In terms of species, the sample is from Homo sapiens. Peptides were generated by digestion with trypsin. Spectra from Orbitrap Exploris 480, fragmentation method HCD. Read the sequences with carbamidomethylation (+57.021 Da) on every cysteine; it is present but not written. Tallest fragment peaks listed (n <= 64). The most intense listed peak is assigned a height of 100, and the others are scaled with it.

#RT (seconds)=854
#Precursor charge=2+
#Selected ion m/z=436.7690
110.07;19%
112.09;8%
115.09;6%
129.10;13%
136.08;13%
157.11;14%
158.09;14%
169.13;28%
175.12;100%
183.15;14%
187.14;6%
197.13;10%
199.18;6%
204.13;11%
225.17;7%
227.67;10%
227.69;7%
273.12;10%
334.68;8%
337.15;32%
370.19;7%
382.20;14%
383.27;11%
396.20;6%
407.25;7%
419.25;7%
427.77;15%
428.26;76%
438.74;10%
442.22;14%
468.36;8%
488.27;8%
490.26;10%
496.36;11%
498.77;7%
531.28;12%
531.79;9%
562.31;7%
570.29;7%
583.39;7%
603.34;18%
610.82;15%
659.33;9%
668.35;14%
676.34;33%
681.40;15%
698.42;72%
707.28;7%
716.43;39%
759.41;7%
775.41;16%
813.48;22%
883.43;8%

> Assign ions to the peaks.
175.12 y1
490.26 y4
603.34 y5
716.43 y6
383.27 b3
496.36 b4
583.39 b5
698.42 b6
157.11 y1-H2O
158.09 y1-NH3
273.12 y2-NH3
681.40 b6-NH3
468.36 a4
427.77 precursor-H2O++
428.26 precursor-NH3++
112.09 R-NH3 immonium

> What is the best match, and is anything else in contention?
* RLIISDR (high)

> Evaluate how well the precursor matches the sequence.
theoretical_mz=436.7693; error=-0.6 ppm.

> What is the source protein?
Adenylosuccinate synthetase isozyme 2 (ADSS2, P30520), residues 126 to 132; number of other genes with the same peptide: 1.